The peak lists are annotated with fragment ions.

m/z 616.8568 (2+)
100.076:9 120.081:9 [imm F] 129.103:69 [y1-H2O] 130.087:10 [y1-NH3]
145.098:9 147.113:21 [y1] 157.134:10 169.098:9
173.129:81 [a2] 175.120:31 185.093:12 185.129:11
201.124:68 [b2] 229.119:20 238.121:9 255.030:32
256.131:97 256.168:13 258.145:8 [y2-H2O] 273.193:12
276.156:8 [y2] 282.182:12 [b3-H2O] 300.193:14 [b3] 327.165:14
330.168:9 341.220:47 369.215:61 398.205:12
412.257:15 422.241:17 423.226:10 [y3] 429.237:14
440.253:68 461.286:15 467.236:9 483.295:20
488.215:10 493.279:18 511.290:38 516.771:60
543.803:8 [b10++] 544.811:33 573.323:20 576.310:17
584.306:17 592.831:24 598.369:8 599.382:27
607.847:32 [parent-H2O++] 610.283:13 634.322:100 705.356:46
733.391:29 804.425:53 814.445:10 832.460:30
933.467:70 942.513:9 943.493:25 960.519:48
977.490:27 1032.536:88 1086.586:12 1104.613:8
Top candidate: LSVTPVRGFEK - 85% or something else - 15%
Mods: none
Elemental formula: C56H93N15O16
Precursor error: +5.3 ppm
Matched intensity: 20%
Bond coverage: 5 of 10
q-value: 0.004
Protein's organism: Methanococcus maripaludis
Neutral mass: 1231.699 Da
Termini: one end was not made by the enzyme

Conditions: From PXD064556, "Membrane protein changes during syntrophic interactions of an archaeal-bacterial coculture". The study's record names Nitratidesulfovibrio vulgaris str. Hildenborough and Methanococcus maripaludis S2. Conditions of this sample: material: whole cells; medium: CCMA medium, anaerobic, 37 °C; time: stationary phase. The protease here was trypsin. MS/MS on Orbitrap Exploris 480, fragmentation by HCD.